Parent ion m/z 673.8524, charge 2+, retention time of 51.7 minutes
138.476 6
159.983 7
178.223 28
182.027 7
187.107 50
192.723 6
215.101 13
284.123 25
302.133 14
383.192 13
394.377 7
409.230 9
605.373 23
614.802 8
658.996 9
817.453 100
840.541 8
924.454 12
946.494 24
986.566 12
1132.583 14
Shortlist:
1. DVSVEPDAIFVR: 0.90
PTMs: none | Elemental formula: C60H95N15O20 | Theoretical neutral mass: 1345.6878 Da | Error: +1.8 ppm | Bond coverage: 5 of 11 | Observed mass: 1345.690 Da | Order taken from the database: D1-V2, P6-D7, A8-R12
Ions assigned:
- a2, 187.107
- b2, 215.101
- b3-H2O, 284.123
- b3, 302.133
- b4-H2O, 383.192
- y7 2+, 409.230
- y5, 605.373
- y7, 817.453
- y8, 946.494
- y10, 1132.583

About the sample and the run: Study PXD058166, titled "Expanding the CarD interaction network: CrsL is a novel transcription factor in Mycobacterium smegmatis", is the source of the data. Source organism: Mycolicibacterium smegmatis. Recorded for this sample: material: cells; genotype: wild type (untagged); time: stationary phase (24 h); medium: Middlebrook 7H9 with 0.2% glycerol and 0.05% Tween 80; extract: anti-FLAG immunoprecipitation eluate. Proteins were proteolysed with trypsin. Data were collected with HCD fragmentation on Orbitrap Fusion Lumos.